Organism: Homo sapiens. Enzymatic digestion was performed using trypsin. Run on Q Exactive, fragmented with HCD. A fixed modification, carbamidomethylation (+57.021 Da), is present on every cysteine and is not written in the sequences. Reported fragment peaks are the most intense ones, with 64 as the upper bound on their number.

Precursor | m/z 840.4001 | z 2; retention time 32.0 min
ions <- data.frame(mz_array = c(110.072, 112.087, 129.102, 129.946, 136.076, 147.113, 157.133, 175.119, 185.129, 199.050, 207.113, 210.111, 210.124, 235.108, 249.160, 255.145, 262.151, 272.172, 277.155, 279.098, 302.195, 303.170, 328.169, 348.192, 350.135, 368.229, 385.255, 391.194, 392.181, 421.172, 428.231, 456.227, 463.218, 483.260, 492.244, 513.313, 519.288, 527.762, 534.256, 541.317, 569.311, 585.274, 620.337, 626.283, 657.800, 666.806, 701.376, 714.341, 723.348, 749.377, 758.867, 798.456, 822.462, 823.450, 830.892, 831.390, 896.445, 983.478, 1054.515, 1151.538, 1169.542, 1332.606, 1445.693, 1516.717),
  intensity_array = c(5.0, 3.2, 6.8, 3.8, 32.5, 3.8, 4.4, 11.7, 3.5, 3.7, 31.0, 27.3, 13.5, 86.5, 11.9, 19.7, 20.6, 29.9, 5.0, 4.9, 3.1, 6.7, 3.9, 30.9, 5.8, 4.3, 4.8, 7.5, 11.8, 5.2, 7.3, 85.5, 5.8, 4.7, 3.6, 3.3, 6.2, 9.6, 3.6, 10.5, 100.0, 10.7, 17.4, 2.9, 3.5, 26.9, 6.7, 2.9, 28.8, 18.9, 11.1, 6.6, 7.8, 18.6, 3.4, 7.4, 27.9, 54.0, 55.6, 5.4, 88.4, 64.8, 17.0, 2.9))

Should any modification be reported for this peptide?
No.

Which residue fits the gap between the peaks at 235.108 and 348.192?
Here the gap is 113.084, a match for leucine or isoleucine (L/I) with its residue mass of 113.084.

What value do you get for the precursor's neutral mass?
Computed: 1678.786 Da. Method: (m/z − 1.00728) × 2.

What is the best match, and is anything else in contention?
YALYDASFETKESR
Reliability: very strong
Alternative assignments: none

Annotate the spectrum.
mz,ion
112.087,Imm-R-NH3
136.076,Imm-Y
157.133,int(AL-CO)
175.119,y1+
185.129,int(AL)
207.113,a2+
235.108,b2+
249.160,int(LY-CO)
262.151,y2+
277.155,int(LY)
279.098,int(YD)
348.192,b3+
350.135,int(YDA)
391.194,y3+
392.181,int(LYD)
421.172,int(DASF)
463.218,int(ALYD)
492.244,y8++
519.288,y4+
527.762,y9++
585.274,y10++
620.337,y5+
626.283,b5+
657.800,y11-H2O++
666.806,y11++
714.341,y12-H2O++
723.348,y12++
749.377,y6+
758.867,y13++
831.390,prec-H2O++
896.445,y7+
983.478,y8+
1054.515,y9+
1151.538,y10-H2O+
1169.542,y10+
1332.606,y11+
1445.693,y12+
1516.717,y13+

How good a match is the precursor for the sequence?
theoretical_mz=840.3992; error=+1.1 ppm.

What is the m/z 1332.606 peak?
The peak at m/z 1332.606 belongs to y11+, i.e. the last 11 residues (YDASFETKESR), charge 1+.

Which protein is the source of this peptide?
Destrin (DSTN, P60981), residues 82 to 95.